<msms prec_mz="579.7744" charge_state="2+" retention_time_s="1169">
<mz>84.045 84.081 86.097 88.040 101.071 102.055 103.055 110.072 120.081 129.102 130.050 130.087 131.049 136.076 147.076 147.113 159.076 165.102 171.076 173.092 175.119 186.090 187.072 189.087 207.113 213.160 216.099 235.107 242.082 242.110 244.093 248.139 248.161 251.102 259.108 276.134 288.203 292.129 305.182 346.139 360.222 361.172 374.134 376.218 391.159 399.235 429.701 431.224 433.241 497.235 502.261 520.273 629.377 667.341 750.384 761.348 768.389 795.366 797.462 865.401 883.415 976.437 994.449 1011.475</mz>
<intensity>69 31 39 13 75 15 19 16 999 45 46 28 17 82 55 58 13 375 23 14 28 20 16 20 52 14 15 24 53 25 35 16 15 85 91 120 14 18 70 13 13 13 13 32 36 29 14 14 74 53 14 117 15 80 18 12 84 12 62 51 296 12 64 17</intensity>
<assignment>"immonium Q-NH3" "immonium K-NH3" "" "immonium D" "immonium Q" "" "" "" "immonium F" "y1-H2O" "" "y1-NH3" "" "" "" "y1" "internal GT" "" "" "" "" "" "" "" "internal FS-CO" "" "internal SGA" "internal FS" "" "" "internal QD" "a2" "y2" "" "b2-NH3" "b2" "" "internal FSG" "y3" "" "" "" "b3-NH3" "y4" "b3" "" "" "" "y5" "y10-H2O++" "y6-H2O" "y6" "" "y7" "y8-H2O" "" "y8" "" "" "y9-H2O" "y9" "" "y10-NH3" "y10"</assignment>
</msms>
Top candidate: FQDTFSGAGTK
Probability: 99%
Modifications: none | Precursor mass error: -0.9 ppm | Share of listed intensity explained: 70% | Source protein: Outer membrane protein beta-barrel domain-containing protein (MXAN_4092, Q1D503) | Neutral mass: 1157.534 Da

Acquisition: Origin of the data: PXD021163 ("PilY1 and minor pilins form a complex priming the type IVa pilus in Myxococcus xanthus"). The sample analysed here came from Myxococcus xanthus DK 1622. Sample details: strain: DK1622 derivative. Proteins were cut into peptides with trypsin. The mass spectrometer used for acquisition was Q Exactive.